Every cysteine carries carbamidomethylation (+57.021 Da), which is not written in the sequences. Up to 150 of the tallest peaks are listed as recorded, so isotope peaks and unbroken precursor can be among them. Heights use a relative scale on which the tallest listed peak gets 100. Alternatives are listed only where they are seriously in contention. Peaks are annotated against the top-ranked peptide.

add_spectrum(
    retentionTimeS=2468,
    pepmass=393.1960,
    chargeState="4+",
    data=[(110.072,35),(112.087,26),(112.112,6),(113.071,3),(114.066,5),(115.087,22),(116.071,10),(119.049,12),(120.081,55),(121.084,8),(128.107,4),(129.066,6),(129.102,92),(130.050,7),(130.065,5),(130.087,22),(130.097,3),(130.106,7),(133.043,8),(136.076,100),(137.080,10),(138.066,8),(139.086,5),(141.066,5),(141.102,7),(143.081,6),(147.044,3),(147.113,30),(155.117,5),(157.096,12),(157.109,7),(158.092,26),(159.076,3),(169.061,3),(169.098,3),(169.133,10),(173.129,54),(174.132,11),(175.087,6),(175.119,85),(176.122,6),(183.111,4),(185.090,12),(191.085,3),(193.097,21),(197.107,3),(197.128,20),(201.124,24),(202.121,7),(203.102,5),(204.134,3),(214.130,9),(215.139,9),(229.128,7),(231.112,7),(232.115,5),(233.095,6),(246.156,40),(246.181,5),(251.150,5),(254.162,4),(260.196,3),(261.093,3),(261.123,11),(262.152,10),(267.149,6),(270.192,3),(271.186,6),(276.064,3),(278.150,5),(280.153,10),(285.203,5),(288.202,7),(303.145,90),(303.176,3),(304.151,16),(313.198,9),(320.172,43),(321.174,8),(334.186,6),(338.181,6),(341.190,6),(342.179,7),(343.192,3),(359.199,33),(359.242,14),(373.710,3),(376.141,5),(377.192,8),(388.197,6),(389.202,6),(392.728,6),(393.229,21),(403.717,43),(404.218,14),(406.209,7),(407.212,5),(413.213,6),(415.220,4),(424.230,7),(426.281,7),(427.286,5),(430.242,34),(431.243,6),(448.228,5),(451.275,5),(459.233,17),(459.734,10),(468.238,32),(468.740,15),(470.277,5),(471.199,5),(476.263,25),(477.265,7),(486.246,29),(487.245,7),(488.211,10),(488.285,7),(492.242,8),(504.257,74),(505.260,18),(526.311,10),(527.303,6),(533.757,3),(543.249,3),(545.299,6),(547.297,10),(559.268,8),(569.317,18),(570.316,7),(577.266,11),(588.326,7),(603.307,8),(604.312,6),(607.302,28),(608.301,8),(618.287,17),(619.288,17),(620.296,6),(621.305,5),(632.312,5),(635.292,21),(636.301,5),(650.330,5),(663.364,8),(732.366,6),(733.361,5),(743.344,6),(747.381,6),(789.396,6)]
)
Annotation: 175.12 y1 +R, 262.15 y2 +S, 359.20 y3 +P, 430.24 y4 +A, 403.72 y7^2 +GYR, 468.24 y8^2 +E, 533.76 y9^2 +M, 320.17 b2 +YR, 504.26 b4 +PS, 635.29 b5 +M, 157.11 y1-18, 158.09 y1-17, 341.19 y3-18, 342.18 y3-17, 413.21 y4-17, 569.32 y5-17, 789.40 y7-17, 459.23 y8-18^2, 303.15 b2-17, 486.25 b4-18, 476.26 a4, 607.30 a5, 141.10 int AP-28, 169.10 int AP, 254.16 int RP, 377.19 int GYR, 448.23 int GYRA, 112.09 Imm-R-17, 136.08 Imm-Y, 137.08 Imm-Y isotope, 176.12 y1 isotope, 304.15 b2-17 isotope, 321.17 b2 isotope, 404.22 y7^2 isotope, 431.24 y4 isotope, 459.73 y8-18^2 isotope, 468.74 y8^2 isotope, 477.27 a4 isotope, 487.25 b4-18 isotope, 505.26 b4 isotope, 570.32 y5-17 isotope, 608.30 a5 isotope, 636.30 b5 isotope
Interpretation: YRPSMEGYRAPSR (prob. 99%)
Modified residues: none | Elemental formula: C67H104N22O20S | Mass error: +2.0 ppm | Cleavages seen: 8 of 12 | Source protein: Catenin delta-1 (CTNND1, O60716) | Location: 241-253 | Neutral mass: 1568.755 Da

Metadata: The specimen is from Homo sapiens. The sample: material: cell line; strain: OVCAR5. Digestion: trypsin. Fragmented by HCD.